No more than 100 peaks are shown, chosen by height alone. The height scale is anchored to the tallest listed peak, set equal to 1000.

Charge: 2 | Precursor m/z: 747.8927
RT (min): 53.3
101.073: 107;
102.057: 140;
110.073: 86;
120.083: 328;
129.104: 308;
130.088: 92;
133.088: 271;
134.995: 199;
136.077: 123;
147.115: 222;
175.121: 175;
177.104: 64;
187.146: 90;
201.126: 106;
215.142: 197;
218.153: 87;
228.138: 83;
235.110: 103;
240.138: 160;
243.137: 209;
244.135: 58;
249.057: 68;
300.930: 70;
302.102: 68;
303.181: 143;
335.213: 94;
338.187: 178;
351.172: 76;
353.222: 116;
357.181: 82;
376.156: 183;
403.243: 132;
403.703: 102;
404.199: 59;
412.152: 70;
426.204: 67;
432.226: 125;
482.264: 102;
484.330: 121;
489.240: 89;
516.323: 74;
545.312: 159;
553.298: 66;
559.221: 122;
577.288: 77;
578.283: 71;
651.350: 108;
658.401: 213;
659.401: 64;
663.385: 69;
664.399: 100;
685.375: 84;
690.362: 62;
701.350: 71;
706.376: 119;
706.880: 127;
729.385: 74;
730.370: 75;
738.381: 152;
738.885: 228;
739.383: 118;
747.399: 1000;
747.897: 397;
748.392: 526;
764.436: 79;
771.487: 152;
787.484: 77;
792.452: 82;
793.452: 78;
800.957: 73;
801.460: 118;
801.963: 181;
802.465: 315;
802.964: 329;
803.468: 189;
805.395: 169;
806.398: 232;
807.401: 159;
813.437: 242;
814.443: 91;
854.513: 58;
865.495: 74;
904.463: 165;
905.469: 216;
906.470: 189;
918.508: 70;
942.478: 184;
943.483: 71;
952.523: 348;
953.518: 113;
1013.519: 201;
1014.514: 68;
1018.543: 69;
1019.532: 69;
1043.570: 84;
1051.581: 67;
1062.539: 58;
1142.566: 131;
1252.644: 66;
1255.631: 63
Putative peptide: (pyro)-QKLEAEGAYFLSR
P(correct): 99%
Monoisotopic mass: 1493.7514 Da | Explained intensity: 20% | Backbone bonds with an ion: 7 of 12 | Observed mass: 1493.771 Da
Peak assignments: 101.073 immonium Q, 102.057 immonium E, 120.083 immonium F, 136.077 immonium Y, 175.121 y1, 240.138 b2, 335.213 b3-18, 353.222 b3, 482.264 b4, 553.298 b5, 685.375 y5, 738.885 p-18^2+, 739.383 p-18^2+ isotope, 813.437 y7, 814.443 y7 isotope, 942.478 y8, 943.483 y8 isotope, 1013.519 y9, 1014.514 y9 isotope, 1142.566 y10, 1255.631 y11

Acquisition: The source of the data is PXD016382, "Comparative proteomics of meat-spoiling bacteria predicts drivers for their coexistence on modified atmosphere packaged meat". Sample conditions: material: bacterial cells; medium: meat simulation medium; time: exponential growth phase. The digestion used trypsin. Instrument: Q Exactive HF-X; fragmentation: HCD.